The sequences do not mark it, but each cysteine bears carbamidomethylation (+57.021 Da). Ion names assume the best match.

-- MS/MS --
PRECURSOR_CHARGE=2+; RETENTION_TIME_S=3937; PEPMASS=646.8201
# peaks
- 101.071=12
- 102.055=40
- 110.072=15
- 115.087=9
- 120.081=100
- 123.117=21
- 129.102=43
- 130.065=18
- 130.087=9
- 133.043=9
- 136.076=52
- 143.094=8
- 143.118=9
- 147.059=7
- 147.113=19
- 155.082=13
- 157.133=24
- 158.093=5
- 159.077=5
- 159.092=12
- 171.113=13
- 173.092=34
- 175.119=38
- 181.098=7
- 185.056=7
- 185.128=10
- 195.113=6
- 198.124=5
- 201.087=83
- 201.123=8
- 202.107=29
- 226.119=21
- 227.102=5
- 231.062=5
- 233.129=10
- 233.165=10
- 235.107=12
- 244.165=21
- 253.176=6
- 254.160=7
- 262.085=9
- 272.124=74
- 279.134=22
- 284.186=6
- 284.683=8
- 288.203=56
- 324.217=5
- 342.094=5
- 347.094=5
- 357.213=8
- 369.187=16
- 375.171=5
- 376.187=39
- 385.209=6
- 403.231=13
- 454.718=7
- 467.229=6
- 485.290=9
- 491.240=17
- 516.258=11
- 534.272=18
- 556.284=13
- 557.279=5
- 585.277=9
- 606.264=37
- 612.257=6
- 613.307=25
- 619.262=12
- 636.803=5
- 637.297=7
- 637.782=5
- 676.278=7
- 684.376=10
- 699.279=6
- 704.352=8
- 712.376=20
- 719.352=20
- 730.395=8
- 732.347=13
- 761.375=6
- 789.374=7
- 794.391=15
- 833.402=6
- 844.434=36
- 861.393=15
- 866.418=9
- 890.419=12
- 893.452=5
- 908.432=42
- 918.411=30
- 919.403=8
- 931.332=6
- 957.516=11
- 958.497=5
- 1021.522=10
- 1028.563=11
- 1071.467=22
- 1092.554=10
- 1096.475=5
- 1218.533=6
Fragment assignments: 102.055 -> immonium E, 158.093 -> y(1)-NH3, 173.092 -> a(2), 175.119 -> y(1), 201.087 -> b(2), 272.124 -> b(3), 288.203 -> y(2), 357.213 -> a(4), 375.171 -> internal INM[+15.9949], 385.209 -> b(4), 403.231 -> y(3), 454.718 -> y(7)++, 516.258 -> y(4)-H2O, 534.272 -> y(4), 730.395 -> y(6)-CH4SO, 794.391 -> y(6), 844.434 -> y(7)-CH4SO, 890.419 -> b(8), 908.432 -> y(7), 957.516 -> y(8)-CH4SO, 1021.522 -> y(8), 1028.563 -> y(9)-CH4SO, 1092.554 -> y(9)
Proposed sequence: AEAINM[+15.9949]LMDLR 98%
Formula: C53H93N15O18S2 | Calculated monoisotopic mass: 1291.6264 Da | Explained intensity: 35% | Neutral mass: 1291.626 Da | Residues whose order the peaks leave open: A1-E2, M6-L7

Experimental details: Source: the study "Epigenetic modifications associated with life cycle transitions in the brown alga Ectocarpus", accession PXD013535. This sample is of Ectocarpus siliculosus origin. The sample: strain: Ec32; material: histones from isolated nuclei; extract: acid-extracted histones, SDS-PAGE gel band, protease digest. The protein sample was treated with trypsin for digestion. Spectra were acquired by HCD fragmentation; the instrument was Q Exactive HF-X.